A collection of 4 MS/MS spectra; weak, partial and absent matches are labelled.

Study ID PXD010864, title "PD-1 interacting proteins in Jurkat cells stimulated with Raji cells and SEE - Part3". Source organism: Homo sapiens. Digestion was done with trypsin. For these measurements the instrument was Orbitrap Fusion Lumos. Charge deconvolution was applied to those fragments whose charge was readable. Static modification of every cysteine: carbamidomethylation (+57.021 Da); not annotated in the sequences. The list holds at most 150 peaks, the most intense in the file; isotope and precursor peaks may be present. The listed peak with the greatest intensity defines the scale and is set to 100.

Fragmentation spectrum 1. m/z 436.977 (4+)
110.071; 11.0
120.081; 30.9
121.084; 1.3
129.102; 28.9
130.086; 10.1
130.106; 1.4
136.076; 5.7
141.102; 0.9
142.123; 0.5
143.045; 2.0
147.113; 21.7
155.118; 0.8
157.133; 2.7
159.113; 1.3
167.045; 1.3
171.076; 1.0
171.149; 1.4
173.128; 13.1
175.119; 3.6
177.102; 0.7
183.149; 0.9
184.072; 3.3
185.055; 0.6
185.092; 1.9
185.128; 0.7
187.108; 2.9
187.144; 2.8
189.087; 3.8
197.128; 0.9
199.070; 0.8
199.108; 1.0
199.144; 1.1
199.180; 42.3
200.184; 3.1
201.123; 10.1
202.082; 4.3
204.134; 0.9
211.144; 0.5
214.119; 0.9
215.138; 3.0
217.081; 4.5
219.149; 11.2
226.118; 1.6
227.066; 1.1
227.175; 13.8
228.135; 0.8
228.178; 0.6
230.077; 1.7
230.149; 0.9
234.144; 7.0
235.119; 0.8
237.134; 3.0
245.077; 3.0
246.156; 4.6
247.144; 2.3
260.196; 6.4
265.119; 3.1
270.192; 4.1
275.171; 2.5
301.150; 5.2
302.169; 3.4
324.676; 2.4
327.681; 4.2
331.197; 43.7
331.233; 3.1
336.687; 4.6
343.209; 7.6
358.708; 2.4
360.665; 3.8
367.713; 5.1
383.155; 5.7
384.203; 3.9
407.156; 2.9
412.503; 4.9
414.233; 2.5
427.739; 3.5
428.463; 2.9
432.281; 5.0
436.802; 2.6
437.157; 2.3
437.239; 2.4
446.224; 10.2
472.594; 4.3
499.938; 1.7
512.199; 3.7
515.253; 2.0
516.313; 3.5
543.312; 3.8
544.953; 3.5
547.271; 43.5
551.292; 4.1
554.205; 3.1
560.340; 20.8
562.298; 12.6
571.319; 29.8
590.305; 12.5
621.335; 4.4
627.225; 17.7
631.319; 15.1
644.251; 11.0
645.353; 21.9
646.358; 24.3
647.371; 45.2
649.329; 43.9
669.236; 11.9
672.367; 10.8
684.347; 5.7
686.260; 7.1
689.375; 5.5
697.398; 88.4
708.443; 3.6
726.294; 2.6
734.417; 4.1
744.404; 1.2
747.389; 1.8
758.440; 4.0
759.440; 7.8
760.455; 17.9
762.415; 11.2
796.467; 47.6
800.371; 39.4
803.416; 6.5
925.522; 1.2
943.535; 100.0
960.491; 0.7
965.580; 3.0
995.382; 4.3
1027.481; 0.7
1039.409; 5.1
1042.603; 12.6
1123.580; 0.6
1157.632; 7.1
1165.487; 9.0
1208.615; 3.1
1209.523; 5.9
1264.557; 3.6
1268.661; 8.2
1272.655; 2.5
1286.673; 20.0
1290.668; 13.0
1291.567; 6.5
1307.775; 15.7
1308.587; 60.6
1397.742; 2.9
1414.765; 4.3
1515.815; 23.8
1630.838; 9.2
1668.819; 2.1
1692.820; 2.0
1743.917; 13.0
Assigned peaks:
y1: 147.113
y2: 260.196
y3: 331.233
y4: 432.281
y5: 560.340
y6: 697.398
y7: 796.467
y8: 943.535
y9: 1042.603
y10: 1157.632
y11: 1286.673
y12: 1414.765
y13: 1515.815
y14: 1630.838
b2: 230.077
y1-H2O: 129.102
y1-NH3: 130.086
y5-NH3: 543.312
y8-H2O: 925.522
y11-H2O: 1268.661
y12-NH3: 1397.742
b6-NH3: 686.260
a2: 202.082
QTA internal: 301.150
FVH internal: 384.203
QTAI internal: 414.233
imm(H): 110.071
imm(F): 120.081
imm(F) iso1: 121.084
y1-H2O iso1: 130.106
Matches:
#1 NDTKEDVFVHQTAIK - confident
Calculated mass: 1743.8792 Da
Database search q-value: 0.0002
Residues whose order the peaks leave open: none

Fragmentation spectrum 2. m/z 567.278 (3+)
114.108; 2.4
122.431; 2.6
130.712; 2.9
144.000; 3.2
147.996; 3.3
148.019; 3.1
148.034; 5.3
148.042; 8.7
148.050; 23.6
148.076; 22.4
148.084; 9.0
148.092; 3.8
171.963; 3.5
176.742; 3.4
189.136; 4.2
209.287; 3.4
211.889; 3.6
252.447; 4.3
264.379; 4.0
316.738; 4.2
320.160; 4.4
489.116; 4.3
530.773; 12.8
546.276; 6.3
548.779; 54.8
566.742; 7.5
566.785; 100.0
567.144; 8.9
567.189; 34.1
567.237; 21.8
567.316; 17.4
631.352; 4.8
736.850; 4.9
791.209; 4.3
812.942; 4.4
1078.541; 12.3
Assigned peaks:
y9^2+: 546.276
Matches:
#1 FFSLNDGQSWSQKR - tentative

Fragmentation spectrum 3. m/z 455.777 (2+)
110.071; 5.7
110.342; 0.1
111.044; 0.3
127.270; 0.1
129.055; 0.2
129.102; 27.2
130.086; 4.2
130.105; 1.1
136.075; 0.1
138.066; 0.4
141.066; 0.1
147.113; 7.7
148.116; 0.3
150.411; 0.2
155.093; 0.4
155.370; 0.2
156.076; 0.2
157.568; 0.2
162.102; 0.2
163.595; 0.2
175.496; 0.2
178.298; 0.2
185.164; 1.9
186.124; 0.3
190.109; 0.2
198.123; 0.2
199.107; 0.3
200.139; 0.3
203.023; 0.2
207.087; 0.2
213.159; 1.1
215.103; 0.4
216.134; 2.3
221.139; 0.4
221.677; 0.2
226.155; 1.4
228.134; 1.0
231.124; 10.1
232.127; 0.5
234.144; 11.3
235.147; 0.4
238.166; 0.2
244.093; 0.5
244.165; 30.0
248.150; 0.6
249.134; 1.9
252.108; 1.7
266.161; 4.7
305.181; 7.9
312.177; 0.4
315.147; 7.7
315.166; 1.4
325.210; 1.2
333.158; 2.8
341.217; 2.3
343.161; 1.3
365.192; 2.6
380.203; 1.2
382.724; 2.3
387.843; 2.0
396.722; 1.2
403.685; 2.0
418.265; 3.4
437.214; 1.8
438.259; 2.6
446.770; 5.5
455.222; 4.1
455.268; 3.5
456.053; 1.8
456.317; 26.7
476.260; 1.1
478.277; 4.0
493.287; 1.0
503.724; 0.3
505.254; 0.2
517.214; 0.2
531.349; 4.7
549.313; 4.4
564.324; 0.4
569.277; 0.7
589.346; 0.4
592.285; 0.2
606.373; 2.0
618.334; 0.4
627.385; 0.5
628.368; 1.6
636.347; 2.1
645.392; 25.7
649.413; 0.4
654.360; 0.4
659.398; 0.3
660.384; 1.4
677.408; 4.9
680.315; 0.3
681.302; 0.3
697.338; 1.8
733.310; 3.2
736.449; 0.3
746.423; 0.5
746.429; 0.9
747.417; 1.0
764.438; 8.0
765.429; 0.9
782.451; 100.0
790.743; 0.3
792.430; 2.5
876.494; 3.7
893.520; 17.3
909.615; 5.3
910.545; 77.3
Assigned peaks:
y1: 147.113
y2: 234.144
y3: 305.181
y4: 418.265
y5: 531.349
y6: 645.392
y7: 782.451
b2: 266.161
b3: 380.203
b4: 493.287
b5: 606.373
b6: 677.408
b7: 764.438
b7^2+: 382.724
y1-H2O: 129.102
y1-NH3: 130.086
y2-H2O: 216.134
y6-H2O: 627.385
y6-NH3: 628.368
y7-NH3: 765.429
b2-H2O: 248.150
b2-NH3: 249.134
b4-NH3: 476.260
b5-NH3: 589.346
b6-H2O: 659.398
b6-NH3: 660.384
b7-H2O: 746.429
b7-NH3: 747.417
a2: 238.166
a6: 649.413
a7: 736.449
p-H2O^2+: 446.770
p: 910.545
NL-CO internal: 200.139
NL internal: 228.134
HN internal: 252.108
NLL internal: 341.217
HNL internal: 365.192
HNLL internal: 478.277
imm(H): 110.071
y1-H2O iso1: 130.105
y1 iso1: 148.116
y2 iso1: 235.147
Matches:
#1 KHNLLASK - confident
Calculated mass: 909.5396 Da
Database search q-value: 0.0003
From protein: Spectrin beta chain, non-erythrocytic 1 (SPTBN1, Q01082)
Residues whose order the peaks leave open: none

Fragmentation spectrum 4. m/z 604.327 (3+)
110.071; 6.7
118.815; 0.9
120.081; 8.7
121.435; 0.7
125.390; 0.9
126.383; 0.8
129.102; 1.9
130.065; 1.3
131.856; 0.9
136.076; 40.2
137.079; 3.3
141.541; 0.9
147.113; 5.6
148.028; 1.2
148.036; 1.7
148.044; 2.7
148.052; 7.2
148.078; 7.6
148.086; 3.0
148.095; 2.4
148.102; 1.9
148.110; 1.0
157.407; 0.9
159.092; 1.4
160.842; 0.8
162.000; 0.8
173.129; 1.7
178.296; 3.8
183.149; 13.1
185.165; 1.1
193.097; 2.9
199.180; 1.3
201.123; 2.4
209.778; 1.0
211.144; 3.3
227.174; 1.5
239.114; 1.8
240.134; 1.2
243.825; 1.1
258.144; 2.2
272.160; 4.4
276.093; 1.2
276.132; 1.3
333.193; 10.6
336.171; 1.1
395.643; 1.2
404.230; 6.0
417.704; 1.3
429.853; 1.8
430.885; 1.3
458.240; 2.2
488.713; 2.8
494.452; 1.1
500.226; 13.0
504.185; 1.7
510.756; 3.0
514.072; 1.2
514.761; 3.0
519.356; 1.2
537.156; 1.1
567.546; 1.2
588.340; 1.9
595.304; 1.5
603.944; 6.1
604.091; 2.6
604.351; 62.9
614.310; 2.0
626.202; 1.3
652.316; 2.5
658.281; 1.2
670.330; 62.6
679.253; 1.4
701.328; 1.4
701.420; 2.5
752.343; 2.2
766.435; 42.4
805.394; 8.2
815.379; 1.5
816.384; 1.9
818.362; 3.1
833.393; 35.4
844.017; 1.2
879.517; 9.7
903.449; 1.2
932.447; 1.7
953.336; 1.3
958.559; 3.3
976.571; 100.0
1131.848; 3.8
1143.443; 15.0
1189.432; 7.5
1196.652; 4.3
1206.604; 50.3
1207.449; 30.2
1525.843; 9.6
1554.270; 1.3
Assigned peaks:
y1: 147.113
y5^2+: 333.193
y6: 766.435
y7: 879.517
b7: 833.393
b8: 932.447
y1-H2O: 129.102
b7-H2O: 815.379
b9-NH3^2+: 514.761
imm(H): 110.071
imm(Y): 136.076
imm(Y) iso1: 137.079
Matches:
#1 HNNHMAKVLTLELYK - leaning